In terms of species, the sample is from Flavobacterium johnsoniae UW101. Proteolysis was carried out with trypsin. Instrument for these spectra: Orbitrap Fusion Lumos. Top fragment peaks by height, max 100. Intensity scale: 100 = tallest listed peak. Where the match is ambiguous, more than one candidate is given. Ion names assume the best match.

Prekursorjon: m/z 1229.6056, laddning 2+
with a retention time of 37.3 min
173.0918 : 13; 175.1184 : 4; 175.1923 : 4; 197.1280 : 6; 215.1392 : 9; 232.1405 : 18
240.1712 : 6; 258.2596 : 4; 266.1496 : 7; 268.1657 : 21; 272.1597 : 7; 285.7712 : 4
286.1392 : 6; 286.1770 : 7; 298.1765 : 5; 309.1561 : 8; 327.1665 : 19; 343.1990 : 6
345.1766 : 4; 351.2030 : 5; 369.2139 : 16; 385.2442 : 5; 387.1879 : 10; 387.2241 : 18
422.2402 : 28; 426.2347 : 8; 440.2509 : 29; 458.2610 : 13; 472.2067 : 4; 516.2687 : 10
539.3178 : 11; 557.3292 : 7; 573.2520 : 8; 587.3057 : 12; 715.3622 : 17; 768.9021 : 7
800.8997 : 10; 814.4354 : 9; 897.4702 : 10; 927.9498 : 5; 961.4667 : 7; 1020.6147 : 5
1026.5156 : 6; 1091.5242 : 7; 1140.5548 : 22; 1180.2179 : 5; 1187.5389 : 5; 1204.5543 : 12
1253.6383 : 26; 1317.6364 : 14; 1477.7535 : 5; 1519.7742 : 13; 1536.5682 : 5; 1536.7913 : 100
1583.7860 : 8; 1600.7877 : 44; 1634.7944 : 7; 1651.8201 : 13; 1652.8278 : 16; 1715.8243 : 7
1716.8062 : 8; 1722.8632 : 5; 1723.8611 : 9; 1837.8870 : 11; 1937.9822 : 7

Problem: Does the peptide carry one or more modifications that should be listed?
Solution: Yes, record oxidation on M16.

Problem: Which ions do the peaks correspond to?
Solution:
- 175.1184: y1 +R
- 232.1405: y2 +G
- 516.2687: y4 +FH
- 587.3057: y5 +A
- 715.3622: y6 +Q
- 814.4354: y7 +V
- 961.4667: y8 +M(+15.99)
- 1204.5543: y10 +NE
- 1317.6364: y11 +L
- 1600.7877: y14 +PSV
- 800.8997: y14(2+)
- 1715.8243: y15 +D
- 173.0918: b2 +AT
- 286.1770: b3 +I
- 387.2241: b4 +T
- 458.2610: b5 +A
- 557.3292: b6 +V
- 897.4702: y8-CH4SO
- 1026.5156: y9-CH4SO
- 1140.5548: y10-CH4SO
- 1253.6383: y11-CH4SO
- 1536.7913: y14-CH4SO
- 768.9021: y14-CH4SO(2+)
- 1651.8201: y15-CH4SO
- 1722.8632: y16-CH4SO
- 1837.8870: y17-CH4SO
- 268.1657: b3-H2O
- 369.2139: b4-H2O
- 440.2509: b5-H2O
- 539.3178: b6-H2O
- 197.1280: int. TI-H2O
- 215.1392: int. TI
- 272.1597: int. TAV
- 286.1392: int. AVD
- 385.2442: int. ITAV
- 387.1879: int. TAVD
- 1652.8278: y15-CH4SO+i
- 1723.8611: y16-CH4SO+i

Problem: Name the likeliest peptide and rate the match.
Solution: ATITAVDADPSVLNEM(+15.99)VQAFHGR (prob. 0.99)

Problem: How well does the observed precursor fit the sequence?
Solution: The m/z calculates to 1229.6052, so the error is +0.3 ppm.

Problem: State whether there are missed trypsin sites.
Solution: Missed sites: 0.